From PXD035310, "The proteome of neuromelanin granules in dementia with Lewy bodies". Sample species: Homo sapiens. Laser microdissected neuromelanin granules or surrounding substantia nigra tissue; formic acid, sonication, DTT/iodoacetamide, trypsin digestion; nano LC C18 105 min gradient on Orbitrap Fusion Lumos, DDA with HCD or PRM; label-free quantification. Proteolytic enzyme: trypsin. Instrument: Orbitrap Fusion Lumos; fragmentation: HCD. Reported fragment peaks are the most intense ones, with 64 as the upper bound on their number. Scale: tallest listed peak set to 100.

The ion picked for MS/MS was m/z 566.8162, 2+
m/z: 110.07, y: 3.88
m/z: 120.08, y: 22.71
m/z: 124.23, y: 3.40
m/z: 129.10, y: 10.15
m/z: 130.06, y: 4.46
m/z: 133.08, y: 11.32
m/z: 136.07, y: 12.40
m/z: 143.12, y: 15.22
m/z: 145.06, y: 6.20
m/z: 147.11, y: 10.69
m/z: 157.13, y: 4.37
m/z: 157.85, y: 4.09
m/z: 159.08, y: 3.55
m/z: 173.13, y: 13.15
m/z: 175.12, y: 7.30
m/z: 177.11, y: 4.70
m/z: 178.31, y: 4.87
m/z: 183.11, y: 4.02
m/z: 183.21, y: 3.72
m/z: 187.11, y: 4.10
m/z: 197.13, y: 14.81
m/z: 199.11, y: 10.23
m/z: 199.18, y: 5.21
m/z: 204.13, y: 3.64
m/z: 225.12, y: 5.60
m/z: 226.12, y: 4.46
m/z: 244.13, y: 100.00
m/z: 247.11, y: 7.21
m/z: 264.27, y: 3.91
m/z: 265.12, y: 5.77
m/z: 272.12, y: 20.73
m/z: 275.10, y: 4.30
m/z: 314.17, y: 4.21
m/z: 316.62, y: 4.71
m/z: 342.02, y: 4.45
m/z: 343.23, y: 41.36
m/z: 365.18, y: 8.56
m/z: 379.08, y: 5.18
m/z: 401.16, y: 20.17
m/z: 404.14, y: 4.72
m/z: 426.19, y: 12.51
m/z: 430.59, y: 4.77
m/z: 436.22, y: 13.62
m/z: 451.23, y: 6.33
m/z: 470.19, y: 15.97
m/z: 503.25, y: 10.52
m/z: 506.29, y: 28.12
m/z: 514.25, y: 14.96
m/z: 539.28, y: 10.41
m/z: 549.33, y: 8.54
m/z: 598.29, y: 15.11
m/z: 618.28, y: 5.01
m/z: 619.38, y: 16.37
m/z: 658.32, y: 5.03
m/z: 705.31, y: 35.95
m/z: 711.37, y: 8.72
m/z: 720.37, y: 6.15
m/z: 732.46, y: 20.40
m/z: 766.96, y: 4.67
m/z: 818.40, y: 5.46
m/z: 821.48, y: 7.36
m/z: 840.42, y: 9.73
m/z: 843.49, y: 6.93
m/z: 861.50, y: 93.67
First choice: [+57.0215]-DVELLYPVK (prob. 0.65); or D[+57.0215]VELLYPVK (prob. 0.05)
The site of the modification is ambiguous.
Observed mass: 1131.618 Da
Marked peaks for the first candidate: 244.13 -> a2, 861.50 -> y7, 343.23 -> y3, 506.29 -> y4, 272.12 -> b2, 732.46 -> y6, 401.16 -> b3, 619.38 -> y5, 514.25 -> b4, 197.13 -> int(PV), 136.07 -> Y immonium, 147.11 -> y1, 129.10 -> y1-H2O, 843.49 -> y7-H2O, 145.06 -> a1